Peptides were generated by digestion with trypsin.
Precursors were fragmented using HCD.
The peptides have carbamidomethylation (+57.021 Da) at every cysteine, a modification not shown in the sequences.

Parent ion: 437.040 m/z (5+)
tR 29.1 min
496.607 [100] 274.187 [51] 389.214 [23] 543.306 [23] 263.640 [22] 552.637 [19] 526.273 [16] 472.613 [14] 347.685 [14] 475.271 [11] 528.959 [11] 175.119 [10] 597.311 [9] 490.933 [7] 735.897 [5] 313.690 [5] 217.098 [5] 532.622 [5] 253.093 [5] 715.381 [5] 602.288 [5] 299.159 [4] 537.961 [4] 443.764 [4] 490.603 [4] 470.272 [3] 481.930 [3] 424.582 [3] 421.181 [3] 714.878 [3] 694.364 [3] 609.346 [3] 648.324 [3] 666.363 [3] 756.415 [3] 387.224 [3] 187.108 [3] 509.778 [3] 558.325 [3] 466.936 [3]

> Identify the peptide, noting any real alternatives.
1. RLAERFLTAGRTDPAHDVR 0.99

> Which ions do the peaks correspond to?
175.119 [y1], 253.093 [internal HD], 263.640 [y4^2], 274.187 [y2], 299.159 [y5^2], 313.690 [b5^2], 347.685 [y6^2], 387.224 [b6^2], 389.214 [y3], 421.181 [internal DPAH], 424.582 [b11^3], 443.764 [b7^2], 470.272 [b4], 496.607 [b13^3], 526.273 [y4], 528.959 [b14^3], 552.637 [b15^3], 558.325 [b10^2], 597.311 [y5], 609.346 [b5-17], 648.324 [y12^2], 694.364 [y6], 735.897 [b13-17^2], 756.415 [b6-17]

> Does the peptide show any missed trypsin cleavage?
No cut occurred after R1, R5 and R11, so the count is 3.

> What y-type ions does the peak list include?
y1, y2, y3, y4, y5, y6 and y12.

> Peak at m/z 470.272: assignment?
m/z 470.272 is labelled b4, which refers to the first 4 residues (RLAE), charge 1+.